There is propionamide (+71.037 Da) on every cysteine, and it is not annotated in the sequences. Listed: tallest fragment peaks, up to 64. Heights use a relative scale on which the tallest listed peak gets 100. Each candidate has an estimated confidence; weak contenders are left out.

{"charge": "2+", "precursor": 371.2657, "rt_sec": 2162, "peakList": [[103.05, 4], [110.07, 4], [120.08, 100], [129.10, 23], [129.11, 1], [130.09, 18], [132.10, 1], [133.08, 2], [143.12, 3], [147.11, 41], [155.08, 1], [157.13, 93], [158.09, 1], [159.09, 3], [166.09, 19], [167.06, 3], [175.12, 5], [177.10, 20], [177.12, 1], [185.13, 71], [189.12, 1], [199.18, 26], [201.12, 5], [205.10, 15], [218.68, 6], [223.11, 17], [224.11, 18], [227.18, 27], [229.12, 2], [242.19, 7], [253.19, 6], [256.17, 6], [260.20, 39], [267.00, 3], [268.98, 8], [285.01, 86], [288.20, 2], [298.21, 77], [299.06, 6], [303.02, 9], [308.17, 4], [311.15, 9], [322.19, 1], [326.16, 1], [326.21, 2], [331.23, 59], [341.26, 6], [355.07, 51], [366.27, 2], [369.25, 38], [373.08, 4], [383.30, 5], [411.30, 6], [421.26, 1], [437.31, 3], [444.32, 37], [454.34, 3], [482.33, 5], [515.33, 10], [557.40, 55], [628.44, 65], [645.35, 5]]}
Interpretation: LALIALK
Chance of being right: 0.90
Theoretical neutral mass: 740.5160 Da | Precursor error: +1.1 ppm | Intensity explained: 60% | Precursor neutral mass: 740.517 Da
Fragment ions: y1 +K = 147.11, y2 +L = 260.20, y3 +A = 331.23, y4 +I = 444.32, y5 +L = 557.40, y6 +A = 628.44, b2 +LA = 185.13, b3 +L = 298.21, b4 +I = 411.30, b5 +A = 482.33, y1-H2O = 129.10, y1-NH3 = 130.09, y2-H2O = 242.19, a2 = 157.13, a4 = 383.30, a5 = 454.34, int LI-CO = 199.18, int LI = 227.18, int ALIA = 369.25

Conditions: For digestion, trypsin was used. Instrument for these spectra: Q Exactive.